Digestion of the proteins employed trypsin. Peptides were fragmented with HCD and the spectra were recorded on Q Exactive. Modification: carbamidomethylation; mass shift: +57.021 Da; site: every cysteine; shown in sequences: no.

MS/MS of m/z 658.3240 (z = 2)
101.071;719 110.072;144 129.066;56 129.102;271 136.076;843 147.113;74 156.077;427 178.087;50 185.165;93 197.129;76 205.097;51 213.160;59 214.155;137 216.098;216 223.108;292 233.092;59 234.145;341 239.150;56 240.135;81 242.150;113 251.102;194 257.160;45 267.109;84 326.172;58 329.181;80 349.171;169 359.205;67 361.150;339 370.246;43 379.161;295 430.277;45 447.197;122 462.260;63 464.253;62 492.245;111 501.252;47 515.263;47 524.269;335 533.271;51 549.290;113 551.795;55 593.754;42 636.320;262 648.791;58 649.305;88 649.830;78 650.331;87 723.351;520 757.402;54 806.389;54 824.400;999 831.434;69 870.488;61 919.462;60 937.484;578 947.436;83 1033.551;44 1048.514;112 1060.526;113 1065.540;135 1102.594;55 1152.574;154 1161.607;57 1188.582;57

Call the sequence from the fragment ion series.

The precursor ion (m/z 658.3240, charge 2+) has a neutral mass of 1314.633 Da.

y ladder from the C-terminus, baseline water + proton = 19.018:
y1 147.113: +128.095 = K
y2 234.145: +87.032 = S
y3 349.171: +115.026 = D
y4 462.260: +113.089 = L/I
y5 549.290: +87.030 = S
y6 636.320: +87.030 = S
y7 723.351: +87.031 = S
y8 824.400: +101.049 = T
y9 937.484: +113.084 = L/I
y10 1065.540: +128.056 = Q
y11 1152.574: +87.034 = S
What is left from the last y ion to MH+: 163.07 = Y

b-ion series, N-terminus onward, starting at 1.007 (a proton):
b2 251.102: +250.095 = tentatively S + Y, order unknown
b3 379.161: +128.059 = Q
b4 492.245: +113.084 = L/I

The peptide matched here is YSQLTSSSLDSK; its mass is calculated as 1314.630 Da. The masses do not tell L from I, so that choice is not read from the ladders.

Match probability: 0.99
Annotated peaks:
mz,ion
101.07,immonium Q
129.10,y1-H2O
136.08,immonium Y
147.11,y1
214.16,internal-QL-CO
216.10,internal-SQ
223.11,a2
233.09,b2-H2O
234.15,y2
242.15,internal-QL
251.10,b2
329.18,internal-SQL
349.17,y3
361.15,b3-H2O
379.16,b3
462.26,y4
464.25,a4
492.25,b4
524.27,y10-H2O++
533.27,y10++
549.29,y5
636.32,y6
723.35,y7
806.39,y8-H2O
824.40,y8
937.48,y9
1048.51,y10-NH3
1065.54,y10
1152.57,y11